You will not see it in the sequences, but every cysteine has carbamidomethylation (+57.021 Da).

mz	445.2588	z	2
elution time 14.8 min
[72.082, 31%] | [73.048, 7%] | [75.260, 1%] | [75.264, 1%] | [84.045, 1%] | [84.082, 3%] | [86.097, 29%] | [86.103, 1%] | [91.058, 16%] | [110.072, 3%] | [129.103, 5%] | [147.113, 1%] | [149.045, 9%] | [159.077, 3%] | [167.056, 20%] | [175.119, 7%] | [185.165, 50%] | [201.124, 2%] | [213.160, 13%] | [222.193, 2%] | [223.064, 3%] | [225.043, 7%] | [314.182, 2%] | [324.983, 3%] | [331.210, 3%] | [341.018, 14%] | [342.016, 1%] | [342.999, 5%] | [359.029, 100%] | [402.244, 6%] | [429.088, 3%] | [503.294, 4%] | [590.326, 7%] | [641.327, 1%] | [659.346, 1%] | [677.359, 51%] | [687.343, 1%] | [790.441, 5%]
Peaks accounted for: 175.119 (y1) | 331.210 (y3) | 402.244 (y4) | 503.294 (y5) | 590.326 (y6) | 677.359 (y7) | 790.441 (y8) | 213.160 (b2) | 314.182 (y3-NH3) | 659.346 (y7-H2O) | 185.165 (a2) | 201.124 (int LS) | 72.082 (imm V) | 86.097 (imm L/I)
Peptide: VLSSTAGVR (prob. 0.99)
Modified residues: none
Molecular formula: C37H68N12O13
Theoretical neutral mass: 888.5029 Da
Intensity explained: 50%
Backbone bonds with an ion: 7 of 8
Protein's organism: Verticillium dahliae
Precursor neutral mass: 888.503 Da
Order not shown by the fragments: G7-V8

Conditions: The sample material stems from Verticillium dahliae JR2. Experimental condition: strain: JR2; material: vegetative mycelium; medium: potato dextrose medium; time: 72 h growth; extract: GFP-Trap affinity pull-down eluate. Enzymatic digestion was performed using trypsin. For these measurements the instrument was Q Exactive HF and fragmentation was done by HCD.